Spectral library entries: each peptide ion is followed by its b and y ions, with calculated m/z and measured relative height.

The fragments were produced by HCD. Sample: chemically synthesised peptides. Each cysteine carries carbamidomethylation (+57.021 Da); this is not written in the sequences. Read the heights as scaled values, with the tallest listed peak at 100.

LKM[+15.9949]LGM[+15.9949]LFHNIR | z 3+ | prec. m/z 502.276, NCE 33
175.119(52.7) (y1)
195.114(2.1) (b3++)
242.186(30.1) (b2)
270.156(25.6) (y4++)
288.203(10.7) (y2)
343.690(9.6) (y5++)
353.685(2.8) (b6++)
389.222(8.5) (b3)
400.232(9.0) (y6++)
402.246(45.2) (y3)
410.227(1.4) (b7++)
539.305(100.0) (y4)
558.803(32.7) (y9++)
609.312(3.9) (b10++)
632.320(40.6) (y10++)
665.854(1.3) (b11++)
686.373(62.4) (y5)
696.368(10.2) (y11++)
706.363(7.4) (b6)
799.457(27.7) (y6)
819.447(3.8) (b7)
1003.514(16.7) (y8)
1116.598(3.2) (y9)

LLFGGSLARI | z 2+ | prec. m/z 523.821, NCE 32
132.102(0.4) (y1)
227.175(49.6) (b2)
280.182(0.3) (y5++)
288.203(2.3) (y2)
308.692(0.2) (y6++)
337.203(0.1) (y7++)
359.240(6.7) (y3)
374.244(1.3) (b3)
410.737(6.2) (y8++)
431.265(0.8) (b4)
458.274(0.3) (b9++)
467.279(0.6) (y9++)
472.324(5.4) (y4)
559.356(6.0) (y5)
575.319(0.1) (b6)
616.378(22.0) (y6)
673.399(69.7) (y7)
820.468(100.0) (y8)
915.541(0.1) (b9)
933.552(7.2) (y9)

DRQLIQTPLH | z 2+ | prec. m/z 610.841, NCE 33
156.077(100.0) (y1)
269.161(4.7) (y2)
272.135(2.4) (b2)
313.685(0.9) (b5++)
366.214(20.0) (y3)
377.714(2.2) (b6++)
400.194(1.1) (b3)
428.238(4.2) (b7++)
467.261(4.3) (y4)
475.277(0.1) (y8++)
476.764(0.7) (b8++)
513.278(3.0) (b4)
533.306(0.2) (b9++)
553.327(7.4) (y9++)
595.320(1.2) (y5)
626.362(5.3) (b5)
708.404(0.9) (y6)
754.421(4.6) (b6)
821.488(0.4) (y7)
855.468(9.6) (b7)
949.547(0.2) (y8)
952.521(0.3) (b8)
1065.605(10.7) (b9)

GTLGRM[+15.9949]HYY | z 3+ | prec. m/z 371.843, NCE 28
159.076(23.7) (b2)
182.081(23.5) (y1)
345.145(35.0) (y2)
385.192(2.1) (b7++)
393.174(1.1) (y5++)
421.684(53.3) (y6++)
466.724(7.8) (b8++)
478.226(100.0) (y7++)
482.203(1.7) (y3)
528.750(4.8) (y8++)
632.318(0.6) (b6)
842.361(3.3) (y6)

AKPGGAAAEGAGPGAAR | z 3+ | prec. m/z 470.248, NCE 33
175.119(27.3) (y1)
200.139(20.2) (b2)
236.137(94.7) (y5++)
246.156(8.5) (y2)
264.648(39.3) (y6++)
300.167(4.0) (y7++)
317.193(10.7) (y3)
374.215(67.3) (y4)
471.267(90.7) (y5)
528.289(100.0) (y6)
553.309(14.7) (b7)
599.326(19.5) (y7)
605.302(8.4) (y15++)
624.346(18.8) (b8)
656.347(45.6) (y8)
785.390(11.0) (y9)
810.410(42.8) (b10)
856.427(8.2) (y10)
881.448(6.6) (b11)
938.469(14.0) (b12)

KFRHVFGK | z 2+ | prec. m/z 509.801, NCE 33
147.113(100.0) (y1)
204.134(93.3) (y2)
351.203(77.5) (y3)
408.237(33.6) (b6++)
445.753(44.6) (y7++)
668.399(40.4) (b5)
743.431(22.0) (y6)
815.468(49.3) (b6)
890.500(84.1) (y7)

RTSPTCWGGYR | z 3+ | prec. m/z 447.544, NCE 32
169.595(0.5) (y2++)
175.119(20.2) (y1)
198.106(0.6) (y3++)
221.624(1.4) (b4++)
258.156(6.1) (b2)
272.148(3.7) (b5++)
319.656(0.6) (y5++)
338.182(3.9) (y2)
345.188(49.7) (b3)
395.204(15.5) (y3)
442.241(0.6) (b4)
452.225(100.0) (y4)
543.289(29.4) (b5)
638.305(64.1) (y5)
703.319(27.3) (b6)
798.335(18.3) (y6)
899.383(1.7) (y7)

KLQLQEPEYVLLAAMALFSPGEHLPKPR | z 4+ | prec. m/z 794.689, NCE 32
175.119(5.1) (y1)
242.186(4.4) (b2)
249.163(1.0) (y4++)
272.172(21.1) (y2)
370.245(5.7) (b3)
370.719(0.9) (b6++)
374.235(3.9) (y6++)
400.267(2.4) (y3)
438.756(1.4) (y7++)
467.267(4.2) (y8++)
483.329(10.5) (b4)
483.766(8.6) (b8++)
497.319(76.3) (y4)
515.793(100.0) (y9++)
559.309(74.2) (y10++)
565.298(53.5) (b9++)
610.404(16.8) (y5)
611.388(17.3) (b5)
612.338(2.9) (y17+++)
614.832(83.6) (b10++)
632.844(80.6) (y11++)
671.374(61.7) (b11++)
689.385(70.4) (y12++)
724.904(79.4) (y13++)
727.916(35.6) (b12++)
740.430(24.2) (b6)
747.462(15.1) (y6)
763.435(34.2) (b13++)
790.424(65.8) (y14++)
798.953(19.1) (b14++)
825.943(65.1) (y15++)
861.461(67.4) (y16++)
864.474(2.0) (b15++)
876.505(2.2) (y7)
899.992(2.4) (b16++)
918.003(26.3) (y17++)
933.526(6.6) (y8)
966.525(27.1) (b8)
974.545(16.2) (y18++)
1024.080(3.7) (y19++)
1030.579(45.9) (y9)
1105.611(1.3) (y20++)
1117.611(28.1) (y10)
1129.589(32.9) (b9)
1228.657(37.8) (b10)
1264.680(20.1) (y11)
1341.741(20.8) (b11)
1377.764(5.1) (y12)
1448.801(3.9) (y13)
1454.825(1.5) (b12)
1525.862(1.3) (b13)

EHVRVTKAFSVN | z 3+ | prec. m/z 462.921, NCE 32
133.061(100.0) (y1)
232.129(4.8) (y2)
267.109(19.6) (b2)
366.177(3.7) (b3)
425.748(3.3) (b7++)
461.267(9.4) (b8++)
511.293(2.4) (y9++)
522.278(3.3) (b4)
534.801(4.5) (b9++)
578.317(5.8) (b10++)
621.347(2.8) (b5)
627.851(1.9) (b11++)
722.394(11.9) (b6)
850.489(5.6) (b7)
921.526(5.3) (b8)
1068.595(1.8) (b9)

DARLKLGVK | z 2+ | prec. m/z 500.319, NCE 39
147.113(100.0) (y1)
187.071(6.4) (b2)
246.181(18.4) (y2)
292.679(1.9) (b5++)
303.203(23.4) (y3)
343.172(18.5) (b3)
349.221(4.1) (b6++)
377.732(11.3) (b7++)
407.287(1.1) (y7++)
416.287(11.4) (y4)
427.266(6.8) (b8++)
442.806(58.4) (y8++)
456.257(6.6) (b4)
544.382(4.8) (y5)
584.352(34.4) (b5)
657.466(5.3) (y6)
697.436(13.4) (b6)
754.457(40.6) (b7)
853.525(26.3) (b8)